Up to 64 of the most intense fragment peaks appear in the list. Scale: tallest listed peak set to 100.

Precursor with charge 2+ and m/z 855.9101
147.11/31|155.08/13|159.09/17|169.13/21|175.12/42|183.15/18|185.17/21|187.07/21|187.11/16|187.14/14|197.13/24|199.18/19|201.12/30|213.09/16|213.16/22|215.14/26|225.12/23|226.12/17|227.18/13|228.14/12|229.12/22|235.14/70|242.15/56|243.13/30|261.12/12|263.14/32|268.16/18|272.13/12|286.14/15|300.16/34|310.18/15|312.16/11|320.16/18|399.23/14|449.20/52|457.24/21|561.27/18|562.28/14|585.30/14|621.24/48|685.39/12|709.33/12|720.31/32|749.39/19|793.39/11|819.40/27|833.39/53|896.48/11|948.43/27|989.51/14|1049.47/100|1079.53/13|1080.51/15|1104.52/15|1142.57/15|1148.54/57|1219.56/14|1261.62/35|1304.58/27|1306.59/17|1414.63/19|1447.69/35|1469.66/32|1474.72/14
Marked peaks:
147.11: y1
225.12: b2-17
242.15: b2
310.18: y2
457.24: y3
585.30: y4
989.51: y8
1104.52: y9
1219.56: y10
1306.59: y11
1469.66: y12
Potential peptides: {"LQYSDDGVTFQFYK": "fairly confident"}
PTMs: none
Elemental formula: C80H111N17O25
Monoisotopic mass: 1709.7937 Da
Share of listed intensity explained: 16%
Bonds covered: 9 of 13
Precursor neutral mass: 1709.806 Da
Order not shown by the fragments: L1-Q2, G7-F10

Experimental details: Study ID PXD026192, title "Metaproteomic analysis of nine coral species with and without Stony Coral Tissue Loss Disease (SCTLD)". Enzymatic digestion was performed using trypsin. The spectra were recorded on Orbitrap Fusion Lumos.